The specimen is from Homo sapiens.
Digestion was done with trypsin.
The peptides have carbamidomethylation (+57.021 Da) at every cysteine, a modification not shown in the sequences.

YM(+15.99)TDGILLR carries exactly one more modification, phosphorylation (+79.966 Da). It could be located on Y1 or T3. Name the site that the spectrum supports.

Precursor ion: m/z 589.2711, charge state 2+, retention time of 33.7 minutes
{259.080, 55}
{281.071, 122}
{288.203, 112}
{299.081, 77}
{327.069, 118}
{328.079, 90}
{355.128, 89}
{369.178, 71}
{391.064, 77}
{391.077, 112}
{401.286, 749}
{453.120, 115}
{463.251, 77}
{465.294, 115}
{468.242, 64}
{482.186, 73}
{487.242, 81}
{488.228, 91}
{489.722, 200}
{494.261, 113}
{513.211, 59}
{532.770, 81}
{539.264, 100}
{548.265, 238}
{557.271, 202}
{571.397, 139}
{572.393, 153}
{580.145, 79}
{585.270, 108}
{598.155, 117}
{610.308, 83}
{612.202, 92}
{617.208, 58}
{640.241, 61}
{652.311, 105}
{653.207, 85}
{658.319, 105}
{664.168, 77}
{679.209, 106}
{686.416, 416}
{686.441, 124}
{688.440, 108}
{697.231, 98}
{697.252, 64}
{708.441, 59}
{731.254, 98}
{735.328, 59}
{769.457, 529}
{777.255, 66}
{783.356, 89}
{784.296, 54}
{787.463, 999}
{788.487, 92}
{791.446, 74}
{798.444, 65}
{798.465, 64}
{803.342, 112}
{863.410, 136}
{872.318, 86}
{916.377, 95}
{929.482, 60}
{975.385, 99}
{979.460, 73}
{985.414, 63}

So it is Y1: Y(+79.97)M(+15.99)TDGILLR. For b2 at 391.077 and y7 at 787.463, Y1 gives a match and placement on T3 gives none.

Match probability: 0.99
Ion assignments: y2 (288.203), y3 (401.286), y5 (571.397), y6 (686.416), y7 (787.463), b2 (391.077), b5 (664.168), b6 (777.255), y7-H2O (769.457), b7-H2O (872.318), b8-H2O (985.414), parent-CH4SO^2 (557.271)